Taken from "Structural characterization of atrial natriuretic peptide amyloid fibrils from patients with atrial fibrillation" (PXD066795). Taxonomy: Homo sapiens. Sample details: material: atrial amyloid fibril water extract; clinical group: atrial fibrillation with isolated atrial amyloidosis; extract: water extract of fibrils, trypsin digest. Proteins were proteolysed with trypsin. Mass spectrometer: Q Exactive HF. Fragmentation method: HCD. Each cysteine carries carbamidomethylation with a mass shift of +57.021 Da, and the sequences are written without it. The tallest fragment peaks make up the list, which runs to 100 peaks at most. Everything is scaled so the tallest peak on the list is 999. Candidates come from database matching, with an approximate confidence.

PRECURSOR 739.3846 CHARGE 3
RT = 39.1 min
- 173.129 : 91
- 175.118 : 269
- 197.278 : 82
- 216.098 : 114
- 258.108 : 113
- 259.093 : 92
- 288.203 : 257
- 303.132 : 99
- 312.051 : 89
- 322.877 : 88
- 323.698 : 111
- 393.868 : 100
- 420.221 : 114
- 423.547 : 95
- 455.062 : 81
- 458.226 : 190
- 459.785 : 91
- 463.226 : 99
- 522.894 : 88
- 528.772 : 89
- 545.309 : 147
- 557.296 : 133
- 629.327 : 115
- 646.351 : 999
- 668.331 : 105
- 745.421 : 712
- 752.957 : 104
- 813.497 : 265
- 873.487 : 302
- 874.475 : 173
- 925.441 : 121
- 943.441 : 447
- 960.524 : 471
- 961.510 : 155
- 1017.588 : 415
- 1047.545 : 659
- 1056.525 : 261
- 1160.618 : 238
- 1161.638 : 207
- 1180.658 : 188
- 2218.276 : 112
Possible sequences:
- LSEQVQEELLSSQVTQELR (0.99)
Calculated monoisotopic mass: 2215.1332 Da
Precursor mass error: -0.6 ppm
Cleavages seen: 12 of 18
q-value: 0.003
Measured neutral mass: 2215.132 Da
Cleavage: one end was not made by the enzyme
Residues the ladder does not order: L1-Q4, Q6-E8, Q16-E17
Peak annotations: {"y1": 175.118, "y2": 288.203, "y4": 545.309, "y5": 646.351, "y6": 745.421, "y7": 873.487, "y8": 960.524, "y9": 1047.545, "y10": 1160.618, "b4": 458.226, "b5": 557.296, "b8": 943.441, "b9": 1056.525, "y5-NH3": 629.327, "b6-NH3": 668.331, "b8-H2O": 925.441, "a2": 173.129, "int SQ": 216.098, "int EQ": 258.108, "int EE": 259.093, "int SSQ": 303.132}